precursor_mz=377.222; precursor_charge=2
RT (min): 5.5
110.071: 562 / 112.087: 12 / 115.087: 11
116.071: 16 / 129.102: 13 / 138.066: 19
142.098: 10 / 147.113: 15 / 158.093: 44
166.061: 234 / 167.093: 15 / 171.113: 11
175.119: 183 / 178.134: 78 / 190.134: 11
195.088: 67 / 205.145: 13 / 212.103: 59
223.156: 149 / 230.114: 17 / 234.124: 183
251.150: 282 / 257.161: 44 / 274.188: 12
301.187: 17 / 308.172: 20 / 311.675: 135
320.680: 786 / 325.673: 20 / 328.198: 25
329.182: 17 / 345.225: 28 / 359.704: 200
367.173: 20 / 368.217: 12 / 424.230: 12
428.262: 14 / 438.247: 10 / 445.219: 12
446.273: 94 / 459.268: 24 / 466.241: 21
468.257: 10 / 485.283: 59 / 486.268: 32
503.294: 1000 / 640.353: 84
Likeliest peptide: LHGTAVR [very high]
PTMs: none
Theoretical neutral mass: 752.4293 Da
Matched intensity: 80%
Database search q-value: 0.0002
Cleavage: one end was not made by the enzyme
Order not shown by the fragments: none
Assigned peaks:
- imm H, 110.071
- imm R-17, 112.087
- y1-17, 158.093
- internal HG-28, 167.093
- internal AV, 171.113
- y1, 175.119
- internal HG, 195.088
- internal GTA-18, 212.103
- a2, 223.156
- internal GTA, 230.114
- b2, 251.150
- y2-17, 257.161
- y2, 274.188
- b3, 308.172
- y6-18^2, 311.675
- y6^2, 320.680
- y3-17, 328.198
- internal GTAV, 329.182
- y3, 345.225
- internal HGTA, 367.173
- precursor-18^2, 368.217
- y4-18, 428.262
- y4, 446.273
- y5-18, 485.283
- y5-17, 486.268
- y5, 503.294
- y6, 640.353

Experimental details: Enzyme used for proteolysis: trypsin. Note that fragmentation was by HCD.